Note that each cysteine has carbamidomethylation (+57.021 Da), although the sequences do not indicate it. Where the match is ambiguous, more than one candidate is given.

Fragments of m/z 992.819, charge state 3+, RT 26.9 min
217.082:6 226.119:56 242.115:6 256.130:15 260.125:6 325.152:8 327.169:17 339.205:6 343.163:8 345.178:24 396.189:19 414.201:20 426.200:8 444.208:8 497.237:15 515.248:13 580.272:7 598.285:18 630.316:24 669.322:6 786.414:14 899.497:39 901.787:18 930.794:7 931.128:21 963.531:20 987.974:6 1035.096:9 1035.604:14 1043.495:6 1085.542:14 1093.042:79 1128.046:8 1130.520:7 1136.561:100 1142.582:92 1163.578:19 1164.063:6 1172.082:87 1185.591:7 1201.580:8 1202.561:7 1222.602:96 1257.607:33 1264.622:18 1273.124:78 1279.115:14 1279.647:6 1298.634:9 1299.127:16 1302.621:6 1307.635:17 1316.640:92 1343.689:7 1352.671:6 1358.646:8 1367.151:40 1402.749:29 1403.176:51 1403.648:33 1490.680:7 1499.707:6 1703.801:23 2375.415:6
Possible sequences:
- ATATSTTASPLRDGFGGQDGGELRPLQSEG | 0.99
PTMs: none | Chemical formula: C123H198N38O48 | Explained intensity: 71% | Cleavages seen: 15 of 29 | Protein: Prolyl hydroxylase EGLN2 (EGLN2, Q96KS0) | Location: 66-95 | Taxon: Homo sapiens | Termini: one end was not made by the enzyme
Peak identities: 217.082 = SE internal, 226.119 = b3-H2O, 242.115 = ATS-H2O internal, 256.130 = ASP internal, 260.125 = ATS internal, 327.169 = b4-H2O, 339.205 = PLQ internal, 345.178 = b4, 414.201 = b5-H2O, 515.248 = b6-H2O, 630.316 = y6, 786.414 = y7, 899.497 = y8, 987.974 = y19^2, 1093.042 = y21^2, 1128.046 = y22-NH3^2, 1136.561 = y22^2, 1142.582 = y11, 1163.578 = y23-NH3^2, 1172.082 = y23^2, 1222.602 = b25^2, 1257.607 = y12, 1264.622 = y25-NH3^2, 1273.124 = y25^2, 1307.635 = y26-H2O^2, 1316.640 = y26^2, 1358.646 = y27-NH3^2, 1367.151 = y27^2, 1499.707 = y15, 1703.801 = y17

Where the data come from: The sample originates from Homo sapiens. Conditions of this sample: material: cell lysate GST pull-down; extract: GST affinity purification, tryptic peptides. For digestion, trypsin was used. Acquisition details: instrument Q Exactive, fragmentation HCD.